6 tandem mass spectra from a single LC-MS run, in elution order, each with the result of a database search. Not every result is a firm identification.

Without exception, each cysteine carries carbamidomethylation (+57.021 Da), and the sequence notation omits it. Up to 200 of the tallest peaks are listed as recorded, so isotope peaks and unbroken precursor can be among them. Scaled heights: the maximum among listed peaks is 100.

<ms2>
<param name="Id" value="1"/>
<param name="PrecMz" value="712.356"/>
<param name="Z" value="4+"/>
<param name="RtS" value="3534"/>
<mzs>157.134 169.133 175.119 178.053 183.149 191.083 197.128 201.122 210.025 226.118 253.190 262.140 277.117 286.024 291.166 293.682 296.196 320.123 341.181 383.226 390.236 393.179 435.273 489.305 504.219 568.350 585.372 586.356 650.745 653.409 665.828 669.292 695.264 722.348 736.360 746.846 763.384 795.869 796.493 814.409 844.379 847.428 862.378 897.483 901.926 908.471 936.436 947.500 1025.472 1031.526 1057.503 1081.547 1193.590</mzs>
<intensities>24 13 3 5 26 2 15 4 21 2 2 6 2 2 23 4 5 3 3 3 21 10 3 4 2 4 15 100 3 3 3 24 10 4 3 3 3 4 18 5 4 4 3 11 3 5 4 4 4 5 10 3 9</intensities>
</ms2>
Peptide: AILAQRDECKEQCTVSCPIPVVSGK selected as M+1 90%
Explained intensity: 57% | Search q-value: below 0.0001
Fragment annotation:
a2	157.134
internal PV-CO	169.133
internal PV	197.128
internal TV	201.122
y3	291.166
y6^2+	293.682
internal PVV	296.196
y4	390.236
y5	489.305
y6-H2O	568.350
y6	586.356
b6	653.409
y8	796.493
b8	897.483
b15^2+	901.926
b16-H2O^2+	936.436
b17^2+	1025.472
b9	1057.503

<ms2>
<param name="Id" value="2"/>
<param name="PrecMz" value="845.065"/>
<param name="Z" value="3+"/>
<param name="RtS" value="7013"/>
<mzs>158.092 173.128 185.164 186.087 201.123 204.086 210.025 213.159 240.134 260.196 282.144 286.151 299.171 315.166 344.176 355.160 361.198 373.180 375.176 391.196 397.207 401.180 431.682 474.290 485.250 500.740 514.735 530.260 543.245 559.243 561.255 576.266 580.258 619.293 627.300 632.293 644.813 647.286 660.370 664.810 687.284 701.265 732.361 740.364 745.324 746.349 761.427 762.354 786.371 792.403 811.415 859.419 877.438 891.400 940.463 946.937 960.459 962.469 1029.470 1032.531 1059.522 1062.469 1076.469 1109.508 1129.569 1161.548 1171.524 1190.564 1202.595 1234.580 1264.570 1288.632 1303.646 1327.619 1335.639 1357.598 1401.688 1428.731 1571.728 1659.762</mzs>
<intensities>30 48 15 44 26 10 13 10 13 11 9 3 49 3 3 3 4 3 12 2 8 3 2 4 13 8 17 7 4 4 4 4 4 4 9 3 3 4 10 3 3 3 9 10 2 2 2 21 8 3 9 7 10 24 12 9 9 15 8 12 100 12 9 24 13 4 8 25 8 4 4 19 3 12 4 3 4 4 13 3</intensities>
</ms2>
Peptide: SLNPPMFSSPFHMPSIWGQSER selected as M+1 99%
Explained intensity: 48% | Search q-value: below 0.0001
Fragment annotation:
y1-NH3	158.092
a2	173.128
internal GQ	186.087
b2	201.123
y2-H2O	286.151
b3	315.166
y3-H2O	373.180
y3	391.196
internal IWGQ	485.250
y9^2+	530.260
y5-NH3	559.243
y5	576.266
internal PPMFSS	647.286
y6-NH3	745.324
y6	762.354
y13^2+	786.371
y16^2+	946.937
y8	962.469
y9	1059.522
y19^2+	1109.508
y10	1190.564
y11	1327.619
y13	1571.728

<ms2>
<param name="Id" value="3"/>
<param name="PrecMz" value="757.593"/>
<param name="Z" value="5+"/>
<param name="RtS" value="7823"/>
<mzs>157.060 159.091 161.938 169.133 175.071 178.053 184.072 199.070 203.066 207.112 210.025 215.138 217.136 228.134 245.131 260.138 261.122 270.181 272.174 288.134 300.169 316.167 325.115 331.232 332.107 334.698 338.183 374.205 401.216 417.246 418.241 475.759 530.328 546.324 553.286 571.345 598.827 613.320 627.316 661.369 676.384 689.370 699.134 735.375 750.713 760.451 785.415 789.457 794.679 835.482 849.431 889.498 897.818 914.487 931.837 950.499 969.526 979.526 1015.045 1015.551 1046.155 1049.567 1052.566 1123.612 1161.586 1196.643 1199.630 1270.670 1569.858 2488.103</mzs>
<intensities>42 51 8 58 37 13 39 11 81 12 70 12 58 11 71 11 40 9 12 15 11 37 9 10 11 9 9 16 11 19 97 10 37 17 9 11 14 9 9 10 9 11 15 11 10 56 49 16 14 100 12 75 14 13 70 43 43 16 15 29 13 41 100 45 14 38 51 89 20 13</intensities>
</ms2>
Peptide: SDESGNTWLTSFVLKSFGGAKPYIFVDPAHIAQAK selected as M+2 85%
Explained intensity: 35% | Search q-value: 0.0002
Fragment annotation:
Imm-W	159.091
a2	175.071
b2	203.066
b3	332.107
internal PYI	374.205
internal TWL	401.216
y4	417.246
y8^2+	418.241
y9^2+	475.759
y5	530.328
y11^2+	598.827
internal PYIFVD	735.375
y14^2+	785.415
y8	835.482
y25^3+	897.818
y9	950.499
y19^2+	1015.551
y10	1049.567
y11	1196.643
y14	1569.858

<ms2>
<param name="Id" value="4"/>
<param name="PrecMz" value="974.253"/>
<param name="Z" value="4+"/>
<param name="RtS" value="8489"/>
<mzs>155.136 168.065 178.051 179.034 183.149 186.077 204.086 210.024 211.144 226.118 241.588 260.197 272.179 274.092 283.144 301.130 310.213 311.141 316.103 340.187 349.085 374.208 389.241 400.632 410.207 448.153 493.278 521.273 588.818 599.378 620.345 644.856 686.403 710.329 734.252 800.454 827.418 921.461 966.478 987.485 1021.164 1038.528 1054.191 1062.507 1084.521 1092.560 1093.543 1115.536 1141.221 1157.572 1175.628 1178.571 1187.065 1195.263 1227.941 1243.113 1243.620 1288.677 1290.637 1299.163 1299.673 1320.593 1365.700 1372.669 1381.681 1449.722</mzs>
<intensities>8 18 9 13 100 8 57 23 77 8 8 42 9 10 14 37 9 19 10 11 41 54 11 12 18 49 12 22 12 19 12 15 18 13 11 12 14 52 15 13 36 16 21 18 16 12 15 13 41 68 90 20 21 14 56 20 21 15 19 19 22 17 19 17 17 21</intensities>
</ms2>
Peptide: VLPIYFVYHYLETTSRWNIMGLEEHNSPLELK selected as M+2 60%; or VLPIYFVYHYLETTSRWN[Deamidated]IMGLEEHNSPLELK selected as M+1 30%
Deamidation and a 13C precursor both add about 1 Da.
Fragment annotation for the first candidate:
y2	260.197
b3	310.213
y3	389.241
y5	599.378
y6	686.403
y7	800.454
y24^3+	966.478
y10-NH3	1178.571
y22-NH3^2+	1290.637
y22^2+	1299.163
y22^2+ isotope	1299.673
y12	1365.700

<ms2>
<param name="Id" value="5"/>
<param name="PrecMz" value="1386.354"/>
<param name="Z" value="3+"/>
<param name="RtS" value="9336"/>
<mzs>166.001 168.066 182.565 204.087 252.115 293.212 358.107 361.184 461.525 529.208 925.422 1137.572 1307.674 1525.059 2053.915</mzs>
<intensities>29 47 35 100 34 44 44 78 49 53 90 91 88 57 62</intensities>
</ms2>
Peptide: EDFHPMEIPADATLLGQVILGSSSGPGQGLLVNTWYGER selected as M+2 55%
Fragment annotation:
y3	361.184
b4	529.208
y7	925.422
y9	1137.572
y11	1307.674

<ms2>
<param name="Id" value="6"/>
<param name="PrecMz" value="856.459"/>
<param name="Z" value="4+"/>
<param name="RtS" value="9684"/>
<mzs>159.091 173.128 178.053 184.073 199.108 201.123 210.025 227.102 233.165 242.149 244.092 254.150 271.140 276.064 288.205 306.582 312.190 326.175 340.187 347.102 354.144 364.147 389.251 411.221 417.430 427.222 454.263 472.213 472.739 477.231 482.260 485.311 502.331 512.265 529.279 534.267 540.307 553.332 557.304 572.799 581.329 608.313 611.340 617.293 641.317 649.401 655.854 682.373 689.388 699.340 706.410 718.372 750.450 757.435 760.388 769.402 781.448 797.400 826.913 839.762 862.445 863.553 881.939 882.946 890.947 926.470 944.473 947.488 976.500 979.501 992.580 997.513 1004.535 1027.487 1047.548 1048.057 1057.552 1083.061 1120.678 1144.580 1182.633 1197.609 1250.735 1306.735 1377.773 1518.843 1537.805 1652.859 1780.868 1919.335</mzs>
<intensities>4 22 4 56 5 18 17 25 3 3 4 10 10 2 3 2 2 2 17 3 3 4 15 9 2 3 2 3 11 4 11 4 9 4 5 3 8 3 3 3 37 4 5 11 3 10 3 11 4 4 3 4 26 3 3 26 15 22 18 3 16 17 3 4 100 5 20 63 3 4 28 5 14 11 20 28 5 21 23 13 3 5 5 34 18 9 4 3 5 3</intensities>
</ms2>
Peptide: VTPEIAAVSEFLASLLGADCAGEKELTFLTLR selected as M+1 99%
Explained intensity: 69% | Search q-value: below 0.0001
Fragment annotation:
a2	173.128
internal TP	199.108
b2	201.123
internal PE	227.102
internal AAV	242.149
internal GAD	244.092
internal DC	276.064
y2	288.205
internal PEI	340.187
internal ADC	347.102
internal SEF	364.147
y3	389.251
internal PEIA	411.221
b4	427.222
internal SEFL	477.231
internal PEIAA	482.260
y4-NH3	485.311
y4	502.331
b5	540.307
internal PEIAAV	581.329
b6	611.340
y5	649.401
b7	682.373
y12^2+	689.388
y6	750.450
y13-H2O^2+	760.388
y13^2+	769.402
b8	781.448
y14^2+	826.913
y15^2+	862.445
y16-H2O^2+	881.939
y16^2+	890.947
y17^2+	947.488
b10-H2O	979.501
y8	992.580
b10	997.513
y19^2+	1047.548
y19^2+ isotope	1048.057
y20^2+	1083.061
y9	1120.678
b11	1144.580
y11	1306.735
y12	1377.773
y13	1537.805
y14	1652.859
y16	1780.868

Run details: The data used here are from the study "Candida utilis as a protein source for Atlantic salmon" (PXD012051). The material is from Salmo salar. Atlantic salmon were fed a fishmeal control diet or diets with soybean meal and/or Candida utilis yeast to study distal intestine responses and plasma proteome changes. Plasma from four fish per diet (fishmeal, soybean meal, soybean meal plus 200 g/kg C. utilis, fishmeal plus 200 g/kg C. utilis) was sampled after 30 days of feeding and analysed by label-free proteomics. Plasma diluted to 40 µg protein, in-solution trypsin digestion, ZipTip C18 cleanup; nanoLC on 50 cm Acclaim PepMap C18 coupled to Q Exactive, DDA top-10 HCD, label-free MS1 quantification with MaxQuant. Conditions of this sample: material: blood plasma. Digested with trypsin. Instrument: Q Exactive.